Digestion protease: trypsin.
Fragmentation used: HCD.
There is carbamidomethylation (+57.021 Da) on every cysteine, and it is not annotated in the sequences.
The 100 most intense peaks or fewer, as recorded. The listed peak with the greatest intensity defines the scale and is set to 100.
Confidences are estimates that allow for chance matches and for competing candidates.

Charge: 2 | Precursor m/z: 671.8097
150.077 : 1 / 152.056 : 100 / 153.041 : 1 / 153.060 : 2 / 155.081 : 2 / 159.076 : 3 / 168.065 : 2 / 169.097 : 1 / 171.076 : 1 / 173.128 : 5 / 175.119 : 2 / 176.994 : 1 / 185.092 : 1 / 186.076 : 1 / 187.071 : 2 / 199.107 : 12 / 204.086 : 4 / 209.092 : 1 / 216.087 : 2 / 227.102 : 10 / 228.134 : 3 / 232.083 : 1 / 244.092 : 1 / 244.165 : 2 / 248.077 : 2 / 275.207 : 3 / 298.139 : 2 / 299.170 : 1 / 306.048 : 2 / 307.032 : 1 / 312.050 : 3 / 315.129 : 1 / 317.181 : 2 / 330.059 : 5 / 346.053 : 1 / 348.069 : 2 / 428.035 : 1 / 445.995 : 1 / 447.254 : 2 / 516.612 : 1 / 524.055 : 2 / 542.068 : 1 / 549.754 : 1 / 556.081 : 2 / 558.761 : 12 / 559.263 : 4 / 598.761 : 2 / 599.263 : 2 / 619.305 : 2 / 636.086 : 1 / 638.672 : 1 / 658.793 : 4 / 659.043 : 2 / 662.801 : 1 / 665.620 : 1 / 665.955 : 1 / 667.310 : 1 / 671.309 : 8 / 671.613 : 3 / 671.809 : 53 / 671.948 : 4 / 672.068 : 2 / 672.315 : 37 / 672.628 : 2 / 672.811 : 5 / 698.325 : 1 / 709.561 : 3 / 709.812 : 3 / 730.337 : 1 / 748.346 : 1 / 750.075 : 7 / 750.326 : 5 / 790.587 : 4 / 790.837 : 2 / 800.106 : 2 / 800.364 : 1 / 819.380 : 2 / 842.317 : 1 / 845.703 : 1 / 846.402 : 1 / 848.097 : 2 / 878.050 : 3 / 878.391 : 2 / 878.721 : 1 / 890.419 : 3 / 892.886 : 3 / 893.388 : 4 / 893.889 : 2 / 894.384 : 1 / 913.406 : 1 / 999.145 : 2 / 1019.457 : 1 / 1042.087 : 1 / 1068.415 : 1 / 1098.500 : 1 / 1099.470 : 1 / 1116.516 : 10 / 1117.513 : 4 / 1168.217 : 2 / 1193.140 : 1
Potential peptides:
1) PEPEAAEGDGDKK, 99%
Chemical formula: C55H87N15O24 | Precursor neutral mass: 1341.605 Da
Identified fragments: 671.809 [p^2], 672.315 [p^2+i], 199.107 [a2], 558.761 [y11^2], 227.102 [b2], 1116.516 [y11], 672.811 [p^2+2i], 559.263 [y11^2+i], 1117.513 [y11+i], 275.207 [y2], 890.419 [y9], 598.761 [b12^2], 298.139 [int(PEA)], 447.254 [y4], 819.380 [y8], 599.263 [b12^2+i], 619.305 [y6], 1019.457 [y10], 549.754 [y11-18^2], 730.337 [y7-18], 662.801 [p-18^2], 209.092 [b2-18], 1098.500 [y11-18], 748.346 [y7], 1068.415 [b11]